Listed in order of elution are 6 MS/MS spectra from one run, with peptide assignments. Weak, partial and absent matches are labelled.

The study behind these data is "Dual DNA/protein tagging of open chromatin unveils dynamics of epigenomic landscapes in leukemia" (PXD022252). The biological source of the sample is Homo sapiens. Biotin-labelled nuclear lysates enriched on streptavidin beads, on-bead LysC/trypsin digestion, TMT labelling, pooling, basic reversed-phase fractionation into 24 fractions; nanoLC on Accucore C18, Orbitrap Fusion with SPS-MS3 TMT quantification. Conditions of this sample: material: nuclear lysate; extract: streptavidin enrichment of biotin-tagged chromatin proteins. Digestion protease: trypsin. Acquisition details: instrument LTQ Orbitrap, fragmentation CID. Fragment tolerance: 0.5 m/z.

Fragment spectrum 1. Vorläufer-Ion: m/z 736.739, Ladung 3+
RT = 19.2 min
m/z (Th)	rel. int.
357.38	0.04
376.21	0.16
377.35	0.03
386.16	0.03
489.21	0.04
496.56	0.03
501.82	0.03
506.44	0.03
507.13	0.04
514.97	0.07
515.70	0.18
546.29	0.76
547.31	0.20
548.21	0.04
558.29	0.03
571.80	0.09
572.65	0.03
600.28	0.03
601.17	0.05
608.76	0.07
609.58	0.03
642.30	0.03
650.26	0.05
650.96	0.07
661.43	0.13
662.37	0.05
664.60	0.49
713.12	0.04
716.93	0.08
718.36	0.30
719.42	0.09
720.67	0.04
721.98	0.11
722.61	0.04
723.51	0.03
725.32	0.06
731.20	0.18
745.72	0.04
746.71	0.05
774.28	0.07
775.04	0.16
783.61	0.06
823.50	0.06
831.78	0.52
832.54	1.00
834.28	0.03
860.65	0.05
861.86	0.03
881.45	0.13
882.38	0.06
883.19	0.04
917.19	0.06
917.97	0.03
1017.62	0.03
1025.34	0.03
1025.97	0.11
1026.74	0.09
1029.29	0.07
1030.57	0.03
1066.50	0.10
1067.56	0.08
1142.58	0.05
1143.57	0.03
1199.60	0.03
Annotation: 546.29 is y_3 | 831.78 is b_13²⁺ | 664.60 is b_10²⁺ | 718.36 is y_5 | 547.31 is y_3 isotope | 515.70 is b_7²⁺ | 376.21 is y_1 | 881.45 is y_6 | 661.43 is y_4 | 1066.50 is y_8 | 571.80 is b_8²⁺ | 719.42 is y_5 isotope | 1067.56 is y_8 isotope | 882.38 is y_6 isotope | 1142.58 is b_8 | 662.37 is y_4 isotope | 489.21 is y_2 | 600.28 is b_9²⁺ | 1199.60 is b_9 | 377.35 is y_1 isotope | 1143.57 is b_8 isotope | 386.16 is b_1
Top hit: [+229.1629]-RTPESTQIGQYGN[+0.9840]GLK[+229.1629] 99%

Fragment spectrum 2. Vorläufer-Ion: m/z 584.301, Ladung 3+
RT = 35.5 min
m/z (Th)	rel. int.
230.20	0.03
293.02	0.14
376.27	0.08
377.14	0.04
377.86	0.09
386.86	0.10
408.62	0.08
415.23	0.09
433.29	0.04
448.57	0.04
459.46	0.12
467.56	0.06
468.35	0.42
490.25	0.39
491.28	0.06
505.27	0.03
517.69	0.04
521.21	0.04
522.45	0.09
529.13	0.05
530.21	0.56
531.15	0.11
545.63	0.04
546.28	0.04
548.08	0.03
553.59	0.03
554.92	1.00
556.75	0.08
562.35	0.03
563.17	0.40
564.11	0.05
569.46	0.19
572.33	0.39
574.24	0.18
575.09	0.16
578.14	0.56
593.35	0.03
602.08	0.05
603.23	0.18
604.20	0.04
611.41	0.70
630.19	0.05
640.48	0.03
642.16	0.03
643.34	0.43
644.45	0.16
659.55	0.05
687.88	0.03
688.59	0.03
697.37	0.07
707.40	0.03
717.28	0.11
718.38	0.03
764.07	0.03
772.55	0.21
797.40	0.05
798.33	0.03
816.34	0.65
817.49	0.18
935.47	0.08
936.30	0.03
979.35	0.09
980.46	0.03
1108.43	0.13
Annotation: 554.92 is b_8²⁺ | 611.41 is b_9²⁺ | 816.34 is b_6 | 530.21 is y_3 | 578.14 is precursor-H2O³⁺ | 643.34 is y_4 | 468.35 is y_6²⁺ | 490.25 is b_7²⁺ | 772.55 is y_5 | 817.49 is b_6 isotope | 644.45 is y_4 isotope | 1108.43 is b_8 | 717.28 is b_5 | 386.86 is y_5²⁺ | 415.23 is y_2-H2O | 979.35 is b_7 | 408.62 is b_6²⁺ | 376.27 is y_1 | 935.47 is y_6 | 433.29 is y_2 | 517.69 is y_7²⁺ | 980.46 is b_7 isotope | 936.30 is y_6 isotope | 718.38 is b_5 isotope
Top hit: [+229.1629]-DADDAVYELD[-18.0106]GK[+229.1629] 90%

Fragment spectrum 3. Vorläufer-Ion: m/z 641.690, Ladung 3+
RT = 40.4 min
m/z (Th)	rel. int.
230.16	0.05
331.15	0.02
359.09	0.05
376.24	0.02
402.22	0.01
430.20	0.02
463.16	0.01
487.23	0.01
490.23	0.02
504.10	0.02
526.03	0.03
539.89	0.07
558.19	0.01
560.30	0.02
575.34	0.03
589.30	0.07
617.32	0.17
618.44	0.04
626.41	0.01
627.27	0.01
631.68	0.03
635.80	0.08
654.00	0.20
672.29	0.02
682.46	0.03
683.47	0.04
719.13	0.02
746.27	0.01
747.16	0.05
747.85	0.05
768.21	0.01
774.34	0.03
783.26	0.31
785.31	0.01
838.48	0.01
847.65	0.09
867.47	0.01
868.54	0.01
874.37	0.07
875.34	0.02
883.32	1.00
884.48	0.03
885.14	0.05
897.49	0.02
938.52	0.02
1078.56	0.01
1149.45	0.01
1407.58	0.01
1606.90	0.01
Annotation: 783.26 is y_15²⁺ | 654.00 is b_12²⁺ | 617.32 is y_4 | 635.80 is precursor-H2O³⁺ | 747.85 is y_14²⁺ | 359.09 is b_1 | 683.47 is y_12²⁺ | 618.44 is y_4 isotope | 682.46 is b_13²⁺ | 331.15 is a_1 | 560.30 is y_3 | 430.20 is b_2
Top hit: [+229.1629]-EAGAGGLSIAVEGPSK[+229.1629] + a sodium ion in place of a proton (+21.982 Da) (site open) 90%

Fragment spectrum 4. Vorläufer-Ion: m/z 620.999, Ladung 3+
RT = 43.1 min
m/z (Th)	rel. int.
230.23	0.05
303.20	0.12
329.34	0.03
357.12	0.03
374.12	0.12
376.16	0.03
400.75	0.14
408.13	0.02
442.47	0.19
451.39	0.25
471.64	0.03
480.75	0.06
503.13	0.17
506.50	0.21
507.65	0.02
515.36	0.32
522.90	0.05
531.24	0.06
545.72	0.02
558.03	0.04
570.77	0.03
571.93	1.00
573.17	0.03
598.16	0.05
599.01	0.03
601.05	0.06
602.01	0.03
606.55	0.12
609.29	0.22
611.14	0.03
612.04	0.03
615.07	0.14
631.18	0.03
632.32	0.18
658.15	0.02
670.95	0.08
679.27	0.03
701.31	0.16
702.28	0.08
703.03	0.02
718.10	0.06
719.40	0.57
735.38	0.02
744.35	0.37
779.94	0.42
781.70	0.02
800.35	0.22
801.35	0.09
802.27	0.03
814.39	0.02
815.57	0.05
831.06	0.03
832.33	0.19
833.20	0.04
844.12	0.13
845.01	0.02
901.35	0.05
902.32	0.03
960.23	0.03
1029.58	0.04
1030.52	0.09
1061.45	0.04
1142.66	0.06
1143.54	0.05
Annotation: 571.93 is b_8²⁺ | 719.40 is y_6 | 779.94 is b_12²⁺ | 744.35 is b_11²⁺ | 515.36 is b_7²⁺ | 451.39 is b_6²⁺ | 800.35 is b_5 | 506.50 is b_7-H2O²⁺ | 832.33 is y_7 | 632.32 is y_5 | 503.13 is y_4 | 701.31 is b_4 | 400.75 is b_5²⁺ | 844.12 is b_13²⁺ | 374.12 is y_3 | 606.55 is b_9-H2O²⁺ | 303.20 is y_2 or a_1 | 801.35 is b_5 isotope | 531.24 is y_9²⁺ | 480.75 is y_8²⁺ | 1142.66 is b_8 | 901.35 is b_6 | 1029.58 is b_7 | 833.20 is y_7 isotope | 1061.45 is y_9 | 902.32 is b_6 isotope | 357.12 is y_3-NH3
Top hit: [+229.1629]-TLQEVTQLSQ[+0.9840]EAQR 98%

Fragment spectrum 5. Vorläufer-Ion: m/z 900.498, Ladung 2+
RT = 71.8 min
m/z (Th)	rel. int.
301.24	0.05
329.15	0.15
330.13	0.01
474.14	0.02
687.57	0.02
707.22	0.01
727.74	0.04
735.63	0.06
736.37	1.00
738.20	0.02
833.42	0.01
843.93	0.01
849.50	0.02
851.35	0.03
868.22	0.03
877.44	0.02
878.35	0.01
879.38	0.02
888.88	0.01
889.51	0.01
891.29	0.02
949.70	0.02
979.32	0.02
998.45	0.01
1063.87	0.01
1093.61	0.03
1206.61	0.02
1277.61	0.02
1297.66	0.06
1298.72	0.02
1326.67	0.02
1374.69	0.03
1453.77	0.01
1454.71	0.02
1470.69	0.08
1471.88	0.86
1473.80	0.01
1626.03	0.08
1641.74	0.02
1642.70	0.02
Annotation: 736.37 is y_13²⁺ | 1471.88 is y_13 | 329.15 is b_1 | 1626.03 is b_13 | 301.24 is a_1 | 1374.69 is y_12 | 1093.61 is y_9 | 851.35 is y_7 | 891.29 is precursor-H2O²⁺ | 1326.67 is b_10
Top hit: [+229.1629]-VPPAINQFTQ[+0.9840]ALDR 95%

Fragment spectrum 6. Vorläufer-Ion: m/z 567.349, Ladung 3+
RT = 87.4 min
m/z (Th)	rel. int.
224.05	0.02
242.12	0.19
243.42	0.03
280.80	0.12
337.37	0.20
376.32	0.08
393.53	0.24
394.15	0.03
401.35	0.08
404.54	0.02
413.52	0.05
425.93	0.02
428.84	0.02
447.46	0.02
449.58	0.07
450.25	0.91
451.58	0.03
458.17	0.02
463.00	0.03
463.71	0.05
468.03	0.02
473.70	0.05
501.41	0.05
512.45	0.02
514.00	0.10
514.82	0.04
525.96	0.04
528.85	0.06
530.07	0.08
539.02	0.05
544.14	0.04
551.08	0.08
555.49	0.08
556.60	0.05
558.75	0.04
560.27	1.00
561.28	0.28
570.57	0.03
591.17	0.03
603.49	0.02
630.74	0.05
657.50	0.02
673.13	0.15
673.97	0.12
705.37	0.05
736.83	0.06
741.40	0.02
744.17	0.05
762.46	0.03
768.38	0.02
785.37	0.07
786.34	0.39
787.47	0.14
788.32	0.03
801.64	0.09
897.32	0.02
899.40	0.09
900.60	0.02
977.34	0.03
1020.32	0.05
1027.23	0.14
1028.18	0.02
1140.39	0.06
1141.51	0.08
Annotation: 560.27 is y_3 | 450.25 is b_7²⁺ | 786.34 is b_6 | 561.28 is y_3 isotope | 393.53 is b_6²⁺ | 337.37 is y_4²⁺ or b_5²⁺ | 673.13 is b_5 or y_4 | 787.47 is b_6 isotope | 1027.23 is b_8 or y_7 | 280.80 is y_3²⁺ | 514.00 is b_8²⁺ or y_7²⁺ | 899.40 is b_7 | 376.32 is y_1 | 1140.39 is b_9 | 463.00 is y_2 | 900.60 is b_7 isotope
Top hit: [+229.1629]-VN[+0.9840]GTAIIQLPSK[+229.1629] 65%